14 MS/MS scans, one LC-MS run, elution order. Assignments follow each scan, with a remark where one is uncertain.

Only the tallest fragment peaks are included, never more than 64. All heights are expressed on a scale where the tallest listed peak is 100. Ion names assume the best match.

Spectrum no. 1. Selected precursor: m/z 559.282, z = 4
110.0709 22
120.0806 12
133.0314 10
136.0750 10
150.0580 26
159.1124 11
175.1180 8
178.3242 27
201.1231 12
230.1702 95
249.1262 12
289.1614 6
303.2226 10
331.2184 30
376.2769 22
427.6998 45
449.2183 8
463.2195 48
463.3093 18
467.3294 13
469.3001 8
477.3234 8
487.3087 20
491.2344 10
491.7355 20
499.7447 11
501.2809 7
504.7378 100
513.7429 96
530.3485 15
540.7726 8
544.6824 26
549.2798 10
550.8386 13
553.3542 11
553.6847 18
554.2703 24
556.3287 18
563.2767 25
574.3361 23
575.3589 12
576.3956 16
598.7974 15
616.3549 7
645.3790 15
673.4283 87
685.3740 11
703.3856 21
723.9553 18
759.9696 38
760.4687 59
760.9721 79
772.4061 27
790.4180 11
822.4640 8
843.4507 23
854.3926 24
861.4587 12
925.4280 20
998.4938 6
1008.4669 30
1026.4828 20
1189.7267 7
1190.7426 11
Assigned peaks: y1 150.0580, y2 249.1262, y5 822.4640, b8 854.3926, b8++ 427.6998, b9 925.4280, b9++ 463.2195, b10 1026.4828, b10++ 513.7429, b11++ 563.2767, b12++ 598.7974, b10-H2O 1008.4669, b10-H2O++ 504.7378, b11-H2O++ 554.2703, int EK[+229.1629]E 616.3549, int ASEK[+229.1629] 645.3790, int SEK[+229.1629]E 703.3856, immonium H 110.0709, immonium Y 136.0750, whole tag 230.1702
Ranking:
#1 HYRGPAGDATVASEK[+229.1629]ESVM (confidence 0.90)
Intensity explained: 44%
Cleavages seen: 8 of 18
Source protein: Neutral amino acid transporter B(0) (SLC1A5, Q15758)

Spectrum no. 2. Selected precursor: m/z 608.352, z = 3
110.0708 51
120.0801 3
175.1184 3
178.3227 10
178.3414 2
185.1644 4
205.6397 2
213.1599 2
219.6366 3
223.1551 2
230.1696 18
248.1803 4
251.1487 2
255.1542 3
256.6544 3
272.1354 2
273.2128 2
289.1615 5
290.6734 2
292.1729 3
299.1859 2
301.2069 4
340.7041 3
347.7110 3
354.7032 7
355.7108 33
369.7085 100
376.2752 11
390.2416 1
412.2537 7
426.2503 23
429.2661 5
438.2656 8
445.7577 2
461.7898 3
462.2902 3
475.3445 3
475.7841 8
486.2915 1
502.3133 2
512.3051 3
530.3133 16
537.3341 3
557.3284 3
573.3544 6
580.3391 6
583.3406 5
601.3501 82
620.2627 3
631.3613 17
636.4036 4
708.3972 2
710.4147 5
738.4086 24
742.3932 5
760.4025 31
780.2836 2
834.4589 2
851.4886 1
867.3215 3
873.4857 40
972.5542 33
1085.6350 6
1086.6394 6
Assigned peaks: y1 376.2752, y4 631.3613, y5 760.4025, y6 873.4857, y7 972.5542, y8 1085.6350, b1 301.2069, b2 429.2661, b3 530.3133, b4 601.3501, b5 738.4086, b5++ 369.7085, b6 851.4886, b6++ 426.2503, b7++ 475.7841, y5-H2O 742.3932, b3-H2O 512.3051, b4-H2O 583.3406, b6-NH3 834.4589, a1 273.2128, a3 502.3133, a4 573.3544, a5 710.4147, int IV-CO 185.1644, int IV 213.1599, int HI-CO 223.1551, int HI 251.1487, immonium H 110.0708, whole tag 230.1696, y8 isotope 1086.6394
Ranking:
#1 [+229.1629]-AQTAHIVLED[-18.0106]GTK[+229.1629] (confidence 0.60)
#2 [+229.1629]-AQTAHIVLEDGT[-18.0106]K[+229.1629] (confidence 0.25)
The site of the modification is ambiguous.
Source protein: Carbamoyl-phosphate synthase [ammonia], mitochondrial (CPS1, P31327)

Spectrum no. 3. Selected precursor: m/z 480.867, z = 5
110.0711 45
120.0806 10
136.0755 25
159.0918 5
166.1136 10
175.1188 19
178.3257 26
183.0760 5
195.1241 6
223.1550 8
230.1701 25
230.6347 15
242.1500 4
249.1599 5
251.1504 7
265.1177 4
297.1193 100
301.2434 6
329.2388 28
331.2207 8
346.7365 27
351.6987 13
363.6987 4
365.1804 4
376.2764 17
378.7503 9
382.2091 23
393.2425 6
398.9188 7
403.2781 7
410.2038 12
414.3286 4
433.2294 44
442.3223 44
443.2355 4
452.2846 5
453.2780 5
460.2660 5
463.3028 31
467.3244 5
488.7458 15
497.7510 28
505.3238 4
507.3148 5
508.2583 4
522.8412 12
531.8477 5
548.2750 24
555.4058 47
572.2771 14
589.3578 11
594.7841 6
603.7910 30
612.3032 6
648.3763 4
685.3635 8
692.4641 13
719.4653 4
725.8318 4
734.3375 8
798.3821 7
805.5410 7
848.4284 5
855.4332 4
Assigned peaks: y1 175.1188, y2 331.2207, y2++ 166.1136, y3 460.2660, y3++ 230.6347, y5++ 351.6987, y6++ 433.2294, y7++ 497.7510, y8++ 548.2750, y9++ 612.3032, y11++ 734.3375, b4 463.3028, b6++ 467.3244, b7++ 531.8477, b8++ 589.3578, b8+++ 393.2425, y3-NH3 443.2355, y4-NH3 572.2771, y5-NH3 685.3635, y6-NH3 848.4284, y7-H2O++ 488.7458, y9-NH3++ 603.7910, y11-NH3++ 725.8318, b7-H2O++ 522.8412, int LH-CO 223.1550, int LH 251.1504, immonium H 110.0711, immonium Y 136.0755, whole tag 230.1701
Ranking:
#1 VILHLK[+229.1629]EDQTEYLEERR (confidence 0.99)
Intensity explained: 48%
Cleavages seen: 11 of 16

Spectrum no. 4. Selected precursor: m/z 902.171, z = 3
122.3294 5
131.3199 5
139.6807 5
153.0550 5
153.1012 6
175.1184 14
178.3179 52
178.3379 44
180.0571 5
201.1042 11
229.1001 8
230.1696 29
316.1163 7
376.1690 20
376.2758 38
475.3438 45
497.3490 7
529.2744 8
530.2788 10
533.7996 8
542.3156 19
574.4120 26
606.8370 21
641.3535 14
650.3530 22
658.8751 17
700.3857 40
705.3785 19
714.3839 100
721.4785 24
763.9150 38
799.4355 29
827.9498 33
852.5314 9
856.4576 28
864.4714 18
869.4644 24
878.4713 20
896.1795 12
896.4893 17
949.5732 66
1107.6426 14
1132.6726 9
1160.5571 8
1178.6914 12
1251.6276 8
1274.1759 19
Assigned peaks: y1 376.2758, y2 475.3438, y3 574.4120, y4 721.4785, y6 949.5732, y8 1107.6426, b7++ 542.3156, b8++ 606.8370, b9++ 650.3530, b10++ 714.3839, b11++ 763.9150, b12++ 799.4355, b13++ 827.9498, b14++ 878.4713, b7-NH3++ 533.7996, b9-H2O++ 641.3535, b10-H2O++ 705.3785, b14-H2O++ 869.4644, precursor-NH3+++ 896.4893, int PM-CO 201.1042, int PM 229.1001, int PMF 376.1690, whole tag 230.1696
Ranking:
#1 [+229.1629]-KRGHVFEESQVAGTPMFVVK[+229.1629] (confidence 0.90)
#2 K[+229.1629]RGHVFEESQVAGTPMFVVK[+229.1629] (confidence 0.10)
The site of the modification is ambiguous.
Intensity explained: 65%
Cleavages seen: 12 of 19
Source protein: Elongation factor 2 (EEF2, P13639)

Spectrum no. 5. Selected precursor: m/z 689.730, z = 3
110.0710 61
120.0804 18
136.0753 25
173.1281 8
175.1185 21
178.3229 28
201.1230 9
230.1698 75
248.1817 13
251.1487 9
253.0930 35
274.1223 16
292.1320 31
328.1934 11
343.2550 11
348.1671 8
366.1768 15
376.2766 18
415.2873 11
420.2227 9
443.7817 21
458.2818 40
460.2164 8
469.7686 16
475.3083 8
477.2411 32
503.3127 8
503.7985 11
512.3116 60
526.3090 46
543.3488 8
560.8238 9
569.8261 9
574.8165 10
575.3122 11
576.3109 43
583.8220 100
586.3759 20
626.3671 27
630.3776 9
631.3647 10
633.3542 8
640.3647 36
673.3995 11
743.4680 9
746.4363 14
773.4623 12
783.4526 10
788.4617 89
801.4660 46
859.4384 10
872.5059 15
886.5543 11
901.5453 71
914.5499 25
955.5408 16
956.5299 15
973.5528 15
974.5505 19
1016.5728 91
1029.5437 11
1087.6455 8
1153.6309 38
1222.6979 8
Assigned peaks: y1 175.1185, y4 420.2227, y5 477.2411, y6 576.3109, y8 788.4617, y9 901.5453, y10 1016.5728, y11 1153.6309, b3 586.3759, b5 801.4660, b6 914.5499, b7++ 526.3090, b8++ 583.8220, b9++ 640.3647, b11++ 746.4363, y5-NH3 460.2164, b5-H2O 783.4526, b8-H2O++ 574.8165, b8-NH3++ 575.3122, a2 201.1230, a6 886.5543, int IH 251.1487, int HD 253.0930, int IHD 366.1768, immonium H 110.0710, whole tag 230.1698
Ranking:
#1 LDK[+229.1629]SQIHDIVLVGGSTR (confidence 0.99)
Intensity explained: 61%
Cleavages seen: 10 of 16
Source protein: Heat shock cognate 71 kDa protein (HSPA8, P11142)

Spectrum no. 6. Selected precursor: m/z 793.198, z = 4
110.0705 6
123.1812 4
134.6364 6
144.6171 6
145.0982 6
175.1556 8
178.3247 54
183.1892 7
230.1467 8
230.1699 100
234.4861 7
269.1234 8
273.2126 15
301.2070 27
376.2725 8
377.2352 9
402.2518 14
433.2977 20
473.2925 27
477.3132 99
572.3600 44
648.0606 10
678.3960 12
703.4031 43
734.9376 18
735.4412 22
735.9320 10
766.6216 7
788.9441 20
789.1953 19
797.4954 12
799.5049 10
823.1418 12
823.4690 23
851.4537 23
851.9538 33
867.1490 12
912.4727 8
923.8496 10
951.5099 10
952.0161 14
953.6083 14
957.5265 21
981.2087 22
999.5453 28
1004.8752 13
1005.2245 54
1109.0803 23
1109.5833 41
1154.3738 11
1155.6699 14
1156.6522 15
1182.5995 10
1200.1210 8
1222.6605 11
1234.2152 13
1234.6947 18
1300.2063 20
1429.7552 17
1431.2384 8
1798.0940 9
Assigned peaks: y1 376.2725, y2 433.2977, y4 953.6083, y4++ 477.3132, y6 1155.6699, y8++ 678.3960, y9++ 734.9376, y16++ 1234.2152, y16+++ 823.1418, b1 301.2070, b2 402.2518, b3 473.2925, b4 572.3600, b5 703.4031, b12++ 851.4537, b14++ 951.5099, b17++ 1109.0803, b15-NH3++ 999.5453, a1 273.2126, precursor-NH3++++ 788.9441, whole tag 230.1699, y9++ isotope 735.4412, precursor-NH3++++ isotope 789.1953, y16+++ isotope 823.4690, b12++ isotope 851.9538, b14++ isotope 952.0161, b17++ isotope 1109.5833
Ranking:
#1 [+229.1629]-ATAVMPDGQFK[+229.1629]D[-18.0106]ISLSDYK[+229.1629]GK[+229.1629] (confidence 0.45)
#2 [+229.1629]-ATAVMPD[-18.0106]GQFK[+229.1629]DISLSDYK[+229.1629]GK[+229.1629] (confidence 0.40)
#3 something else (confidence 0.15)
The site of the modification is ambiguous.
Source protein: Peroxiredoxin-1 (PRDX1, Q06830)

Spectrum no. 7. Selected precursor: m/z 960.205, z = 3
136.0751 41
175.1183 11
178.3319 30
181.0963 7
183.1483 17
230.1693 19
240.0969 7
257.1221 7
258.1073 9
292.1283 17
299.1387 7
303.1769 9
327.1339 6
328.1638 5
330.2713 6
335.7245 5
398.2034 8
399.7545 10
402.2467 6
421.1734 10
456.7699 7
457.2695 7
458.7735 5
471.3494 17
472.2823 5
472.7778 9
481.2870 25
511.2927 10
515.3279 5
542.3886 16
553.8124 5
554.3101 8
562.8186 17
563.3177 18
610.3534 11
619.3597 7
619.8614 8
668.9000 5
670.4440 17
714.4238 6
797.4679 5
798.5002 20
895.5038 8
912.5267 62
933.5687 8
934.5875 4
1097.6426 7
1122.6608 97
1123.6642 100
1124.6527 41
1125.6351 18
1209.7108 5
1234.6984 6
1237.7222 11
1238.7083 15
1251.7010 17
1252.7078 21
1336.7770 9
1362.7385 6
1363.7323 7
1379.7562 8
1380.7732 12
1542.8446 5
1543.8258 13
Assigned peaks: y1 175.1183, y2 303.1769, y3 402.2467, y4 515.3279, y6 714.4238, y8 912.5267, y8++ 456.7699, y10 1122.6608, y11 1251.7010, y12 1379.7562, y13 1542.8446, b2 471.3494, b3 542.3886, b4 670.4440, b4++ 335.7245, b5 798.5002, b5++ 399.7545, b6++ 481.2870, b7++ 562.8186, b8 1237.7222, b8++ 619.3597, b9 1336.7770, b9++ 668.9000, y7-H2O 797.4679, y8-NH3 895.5038, y12-NH3 1362.7385, b6-H2O++ 472.2823, b6-NH3++ 472.7778, b7-H2O++ 553.8124, b7-NH3++ 554.3101, b8-H2O++ 610.3534, a1 330.2713, a8 1209.7108, int QE-H2O 240.0969, int QQ 257.1221, int QE 258.1073, int QY 292.1283, int YY-CO 299.1387, int YY 327.1339, int AQQ 328.1638, int PTAQ 398.2034, int YQE 421.1734, immonium Y 136.0751, whole tag 230.1693, y8++ isotope 457.2695, b7++ isotope 563.3177, b8++ isotope 619.8614, y10 isotope 1123.6642, y11 isotope 1252.7078, y12-NH3 isotope 1363.7323
Ranking:
#1 K[+229.1629]LAQQYYLVYQEPIPTAQLVQR (confidence 0.98)
Intensity explained: 80%
Cleavages seen: 17 of 21
Source protein: Proteasome subunit alpha type-2 (PSMA2, P25787)

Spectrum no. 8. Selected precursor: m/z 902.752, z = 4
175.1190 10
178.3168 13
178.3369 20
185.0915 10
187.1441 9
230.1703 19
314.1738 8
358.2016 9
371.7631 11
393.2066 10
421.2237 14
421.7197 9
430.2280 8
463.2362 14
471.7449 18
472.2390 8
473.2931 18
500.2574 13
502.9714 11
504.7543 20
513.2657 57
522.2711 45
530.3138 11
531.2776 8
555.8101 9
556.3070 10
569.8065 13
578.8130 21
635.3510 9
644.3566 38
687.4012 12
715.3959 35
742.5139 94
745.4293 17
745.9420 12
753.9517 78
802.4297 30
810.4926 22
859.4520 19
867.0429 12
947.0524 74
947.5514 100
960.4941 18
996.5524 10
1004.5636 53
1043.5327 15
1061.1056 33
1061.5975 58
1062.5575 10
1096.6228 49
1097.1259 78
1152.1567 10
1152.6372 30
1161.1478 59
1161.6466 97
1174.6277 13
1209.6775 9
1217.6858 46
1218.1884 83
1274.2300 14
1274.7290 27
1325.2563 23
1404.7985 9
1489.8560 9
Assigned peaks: y1 175.1190, y4 742.5139, y4++ 371.7631, y11++ 753.9517, y11+++ 502.9714, y12++ 810.4926, y13++ 867.0429, y14++ 947.0524, y15++ 1004.5636, y16++ 1061.1056, y17++ 1096.6228, y18++ 1161.1478, y19++ 1217.6858, y20++ 1274.2300, b2 473.2931, b3 530.3138, b4 644.3566, b5 715.3959, b5++ 358.2016, b6 802.4297, b7 859.4520, b7++ 430.2280, b8 960.4941, b9++ 531.2776, b10 1174.6277, y11-NH3 1489.8560, y18-NH3++ 1152.6372, b6-NH3++ 393.2066, b7-H2O++ 421.2237, b7-NH3++ 421.7197, b8-H2O++ 471.7449, b8-NH3++ 472.2390, b9-H2O 1043.5327, b9-H2O++ 522.2711, b10-H2O++ 578.8130, b11-H2O++ 635.3510, a5 687.4012, int LEA 314.1738, whole tag 230.1703, y14++ isotope 947.5514, y17++ isotope 1097.1259, y18++ isotope 1161.6466, y19++ isotope 1218.1884, y20++ isotope 1274.7290
Ranking:
#1 K[+229.1629]DGNASGTTLLEALDC[+57.0215]ILPPTRPTDK[+229.1629]PLR (confidence 0.99)
Intensity explained: 80%
Cleavages seen: 19 of 28

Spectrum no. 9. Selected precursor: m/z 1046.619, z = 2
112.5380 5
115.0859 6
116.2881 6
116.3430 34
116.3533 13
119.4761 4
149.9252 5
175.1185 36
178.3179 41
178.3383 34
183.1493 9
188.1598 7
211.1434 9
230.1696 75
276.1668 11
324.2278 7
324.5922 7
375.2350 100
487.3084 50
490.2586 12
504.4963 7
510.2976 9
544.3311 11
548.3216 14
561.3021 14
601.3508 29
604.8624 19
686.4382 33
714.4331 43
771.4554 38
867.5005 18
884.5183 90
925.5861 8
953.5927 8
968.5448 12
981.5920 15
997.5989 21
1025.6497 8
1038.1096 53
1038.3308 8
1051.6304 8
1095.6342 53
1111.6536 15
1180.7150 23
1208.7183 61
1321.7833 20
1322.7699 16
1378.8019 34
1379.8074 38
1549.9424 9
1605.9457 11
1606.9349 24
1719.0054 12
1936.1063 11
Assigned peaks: y1 175.1185, y2 276.1668, y3 375.2350, y4 490.2586, y5 561.3021, y8 884.5183, y9 997.5989, y10 1111.6536, y12 1321.7833, y13 1378.8019, b2 487.3084, b3 544.3311, b4 601.3508, b5 714.4331, b6 771.4554, b8 981.5920, b9 1095.6342, b9++ 548.3216, b10 1208.7183, b10++ 604.8624, y8-NH3 867.5005, a5 686.4382, a8 953.5927, precursor-NH3++ 1038.1096, int PL-CO 183.1493, int PL 211.1434, int IPL 324.2278, whole tag 230.1696, y13 isotope 1379.8074
Ranking:
#1 K[+229.1629]EGGLGPLNIPLLADVTR (confidence 0.99)
Intensity explained: 74%
Cleavages seen: 13 of 17
Source protein: Peroxiredoxin-2 (PRDX2, P32119)

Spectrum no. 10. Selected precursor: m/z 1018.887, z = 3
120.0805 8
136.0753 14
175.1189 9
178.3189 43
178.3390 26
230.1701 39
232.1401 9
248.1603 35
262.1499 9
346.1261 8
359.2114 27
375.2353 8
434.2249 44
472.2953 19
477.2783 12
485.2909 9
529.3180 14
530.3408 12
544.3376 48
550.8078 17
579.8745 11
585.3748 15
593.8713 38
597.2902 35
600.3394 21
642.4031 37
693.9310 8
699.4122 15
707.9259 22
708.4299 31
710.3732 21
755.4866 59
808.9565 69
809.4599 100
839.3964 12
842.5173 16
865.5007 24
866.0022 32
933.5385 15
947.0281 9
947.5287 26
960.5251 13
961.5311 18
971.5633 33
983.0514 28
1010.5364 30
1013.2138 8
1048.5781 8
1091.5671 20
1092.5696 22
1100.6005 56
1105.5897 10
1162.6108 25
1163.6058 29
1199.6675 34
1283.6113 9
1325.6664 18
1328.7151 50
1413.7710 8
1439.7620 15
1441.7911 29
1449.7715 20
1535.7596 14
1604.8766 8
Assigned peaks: y1 175.1189, y2 262.1499, y3 375.2353, y5 585.3748, y6 699.4122, y8 960.5251, y9 1091.5671, y10 1162.6108, y11 1325.6664, b5++ 544.3376, b6++ 593.8713, b8++ 707.9259, b10++ 808.9565, b11++ 865.5007, b12++ 947.0281, y13-H2O 1535.7596, precursor-NH3+++ 1013.2138, immonium F 120.0805, immonium Y 136.0753, whole tag 230.1701, b8++ isotope 708.4299, b10++ isotope 809.4599, b11++ isotope 866.0022, y9 isotope 1092.5696, y10 isotope 1163.6058
Ranking:
#1 [+229.1629]-KK[+229.1629]GWEVVESDLYAMNFNPIISR (confidence 0.99)
Intensity explained: 42%
Cleavages seen: 13 of 21
Source protein: NAD(P)H dehydrogenase [quinone] 1 (NQO1, P15559)

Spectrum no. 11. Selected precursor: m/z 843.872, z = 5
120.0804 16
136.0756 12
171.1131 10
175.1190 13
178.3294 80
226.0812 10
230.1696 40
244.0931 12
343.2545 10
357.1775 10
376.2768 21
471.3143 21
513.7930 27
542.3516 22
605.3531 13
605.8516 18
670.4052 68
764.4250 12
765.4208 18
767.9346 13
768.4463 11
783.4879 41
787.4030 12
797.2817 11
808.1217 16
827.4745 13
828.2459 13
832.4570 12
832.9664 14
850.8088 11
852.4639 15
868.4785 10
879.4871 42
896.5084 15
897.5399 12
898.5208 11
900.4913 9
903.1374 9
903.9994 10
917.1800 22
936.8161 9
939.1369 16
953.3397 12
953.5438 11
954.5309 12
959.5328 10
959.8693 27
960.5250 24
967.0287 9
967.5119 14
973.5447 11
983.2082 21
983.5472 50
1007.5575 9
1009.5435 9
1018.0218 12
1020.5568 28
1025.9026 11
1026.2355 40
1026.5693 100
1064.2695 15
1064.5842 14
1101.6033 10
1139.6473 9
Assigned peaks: y1 376.2768, y4 764.4250, y8++ 767.9346, y9++ 832.4570, y18+++ 959.5328, y19+++ 983.2082, y20+++ 1025.9026, b1 343.2545, b2 471.3143, b3 542.3516, b4 670.4052, b5 783.4879, b6 897.5399, b7 1026.5693, b8 1139.6473, b7-NH3 1009.5435, int LNE 357.1775, immonium Y 136.0756, whole tag 230.1696, y18+++ isotope 959.8693, y19+++ isotope 983.5472, y20+++ isotope 1026.2355
Ranking:
#1 [+229.1629]-LQAQLNELQAQLSQK[+229.1629]EQAAEHYK[+229.1629]LQMEK[+229.1629] as its M+1 isotope (confidence 0.20)
#2 [+229.1629]-LQAQLNELQAQLSQK[+229.1629]EQAAEHYK[+229.1629]LQ[+0.9840]MEK[+229.1629] (confidence 0.20)
#3 something else (confidence 0.60)
A deamidated peptide is hard to tell from a heavier isotope of the unmodified one.

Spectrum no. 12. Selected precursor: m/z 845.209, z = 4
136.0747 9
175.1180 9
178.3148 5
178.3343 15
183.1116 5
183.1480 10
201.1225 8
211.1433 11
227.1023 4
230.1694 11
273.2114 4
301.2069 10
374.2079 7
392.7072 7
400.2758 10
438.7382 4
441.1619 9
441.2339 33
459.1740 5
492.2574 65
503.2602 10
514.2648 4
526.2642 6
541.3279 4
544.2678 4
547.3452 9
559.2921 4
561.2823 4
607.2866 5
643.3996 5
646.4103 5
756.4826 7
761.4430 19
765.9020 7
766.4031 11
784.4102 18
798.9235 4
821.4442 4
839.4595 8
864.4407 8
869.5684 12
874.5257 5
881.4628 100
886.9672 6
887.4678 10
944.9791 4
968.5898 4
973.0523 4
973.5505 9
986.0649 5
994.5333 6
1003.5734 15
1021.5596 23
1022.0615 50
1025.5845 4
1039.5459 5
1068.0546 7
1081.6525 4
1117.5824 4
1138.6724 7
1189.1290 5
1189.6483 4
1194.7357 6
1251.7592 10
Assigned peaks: y1 175.1180, y4 559.2921, y6 784.4102, y6++ 392.7072, y7 881.4628, y7++ 441.2339, y8 994.5333, b4 459.1740, b13++ 798.9235, y7-NH3 864.4407, b4-H2O 441.1619, a2 201.1225, int PLY 374.2079, int GDIK[+229.1629] 643.3996, immonium Y 136.0747, whole tag 230.1694
Ranking:
#1 EVDDLGPEVGDIK[+229.1629]IIPLYSTLPPQQQQR (confidence 0.90)
Intensity explained: 35%
Cleavages seen: 7 of 27
Source protein: ATP-dependent RNA helicase DHX15 (DHX15, O43143)

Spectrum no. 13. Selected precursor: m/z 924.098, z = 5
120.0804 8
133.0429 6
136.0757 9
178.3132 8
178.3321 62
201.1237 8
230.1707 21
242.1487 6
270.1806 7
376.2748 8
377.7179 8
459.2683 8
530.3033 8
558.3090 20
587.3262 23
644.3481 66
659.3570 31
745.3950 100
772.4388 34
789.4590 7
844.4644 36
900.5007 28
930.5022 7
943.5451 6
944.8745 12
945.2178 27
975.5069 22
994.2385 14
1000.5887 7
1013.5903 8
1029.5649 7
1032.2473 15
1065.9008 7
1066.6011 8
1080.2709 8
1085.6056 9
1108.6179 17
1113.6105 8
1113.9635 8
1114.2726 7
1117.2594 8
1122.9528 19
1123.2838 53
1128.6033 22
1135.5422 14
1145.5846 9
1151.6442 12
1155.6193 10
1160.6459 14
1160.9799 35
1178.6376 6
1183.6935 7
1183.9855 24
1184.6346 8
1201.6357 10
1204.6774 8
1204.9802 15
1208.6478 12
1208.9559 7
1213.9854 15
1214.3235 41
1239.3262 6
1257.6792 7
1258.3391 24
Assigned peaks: y4 459.2683, y5 530.3033, y6 587.3262, y7 644.3481, y8 745.3950, y9 844.4644, y10 975.5069, y11 1135.5422, y24+++ 1029.5649, b3 558.3090, b4 659.3570, b5 772.4388, b6 900.5007, b7 1013.5903, b8 1128.6033, b13++ 943.5451, b19+++ 944.8745, b21+++ 1032.2473, b24+++ 1122.9528, b25+++ 1160.6459, b26+++ 1213.9854, b27+++ 1257.6792, int VT 201.1237, int IQ 242.1487, immonium F 120.0804, immonium C(cam) 133.0429, whole tag 230.1707, b24+++ isotope 1123.2838, b25+++ isotope 1160.9799, b26+++ isotope 1214.3235
Ranking:
#1 [+229.1629]-VNDTIQIDLETGK[+229.1629]ITDFIK[+229.1629]FDTGNLC[+57.0215]MVTGGANLGR as its M+2 isotope (confidence 0.98)
Intensity explained: 63%
Cleavages seen: 19 of 35
Source protein: Small ribosomal subunit protein eS4, X isoform (RPS4X, P62701)

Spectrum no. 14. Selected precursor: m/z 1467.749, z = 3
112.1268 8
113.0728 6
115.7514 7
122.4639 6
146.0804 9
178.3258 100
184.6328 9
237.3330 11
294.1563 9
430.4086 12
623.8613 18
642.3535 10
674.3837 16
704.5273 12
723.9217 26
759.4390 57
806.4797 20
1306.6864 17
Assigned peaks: y4 806.4797, y9 1306.6864, b7++ 623.8613, b8++ 674.3837, b9++ 723.9217, b10++ 759.4390
Ranking:
#1 [+229.1629]-K[+229.1629]IGYNPDTVAFVPISGWN[+0.9840]GDNM[+15.9949]LEPSANMPWFK[+229.1629] as its M+1 isotope (confidence 0.50)
#2 [+229.1629]-K[+229.1629]IGYNPDTVAFVPISGWNGDN[+0.9840]M[+15.9949]LEPSANMPWFK[+229.1629] as its M+1 isotope (confidence 0.10)
#3 something else (confidence 0.40)

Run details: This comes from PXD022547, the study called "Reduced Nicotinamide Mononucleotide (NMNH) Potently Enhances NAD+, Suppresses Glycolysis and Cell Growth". Source species: Homo sapiens. Sample conditions: material: cultured cells. Cleavage enzyme: trypsin. Instrument and fragmentation method: Orbitrap Fusion Lumos, HCD.